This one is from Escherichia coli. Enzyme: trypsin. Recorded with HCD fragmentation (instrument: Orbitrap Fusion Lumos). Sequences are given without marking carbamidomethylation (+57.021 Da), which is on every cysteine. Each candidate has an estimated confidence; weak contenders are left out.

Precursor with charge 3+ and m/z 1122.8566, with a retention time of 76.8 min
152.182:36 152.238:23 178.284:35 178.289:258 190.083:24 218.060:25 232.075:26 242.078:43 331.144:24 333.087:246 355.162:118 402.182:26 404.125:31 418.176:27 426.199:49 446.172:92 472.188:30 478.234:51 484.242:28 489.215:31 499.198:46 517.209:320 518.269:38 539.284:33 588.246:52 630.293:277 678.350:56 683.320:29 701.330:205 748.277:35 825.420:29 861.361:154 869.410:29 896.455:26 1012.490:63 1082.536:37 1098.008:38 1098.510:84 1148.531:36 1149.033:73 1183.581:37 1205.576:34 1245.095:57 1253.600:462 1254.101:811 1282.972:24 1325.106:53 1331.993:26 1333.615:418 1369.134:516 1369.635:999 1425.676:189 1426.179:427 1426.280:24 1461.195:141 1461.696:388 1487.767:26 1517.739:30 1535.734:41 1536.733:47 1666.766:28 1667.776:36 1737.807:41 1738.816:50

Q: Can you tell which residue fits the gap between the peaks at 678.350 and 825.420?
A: With a residue mass of 147.068, phenylalanine (F) matches the gap of 147.070.

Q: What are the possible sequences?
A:
  DGCIAIACPITGDWVAMTNHTWAFSIAEMK, probability 99%

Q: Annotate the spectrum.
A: 1369.64 y24++ iso1; 1254.10 y22++ iso1; 1369.13 y24++; 1253.60 y22++; 1426.18 y25++ iso1; 1333.62 y23++; 1461.70 y26++ iso1; 517.21 b5; 630.29 b6; 333.09 b3; 701.33 b7; 1425.68 y25++; 861.36 b8; 1461.20 y26++; 446.17 b4; 1098.51 y19++ iso1; 1149.03 y20++ iso1; 1245.10 y22-NH3++; 678.35 y6; 1325.11 y23-NH3++; 478.23 y4; 1738.82 y15 iso1; 1536.73 y13 iso1; 499.20 b5-H2O; 1737.81 y15; 1535.73 y13; 1098.01 y19++; 1082.54 y9; 1183.58 y10; 1148.53 y20++; 1667.78 y14 iso1; 489.22 a5; 1517.74 y27++; 869.41 y15++; 825.42 y7; 683.32 b7-H2O; 1666.77 y14; 484.24 internal PITGD; 418.18 a4; 896.46 y8; 402.18 internal GCIA; 232.08 internal AC; 218.06 internal GC; 331.14 internal GCI

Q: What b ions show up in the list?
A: b3, b4, b5, b6, b7 and b8.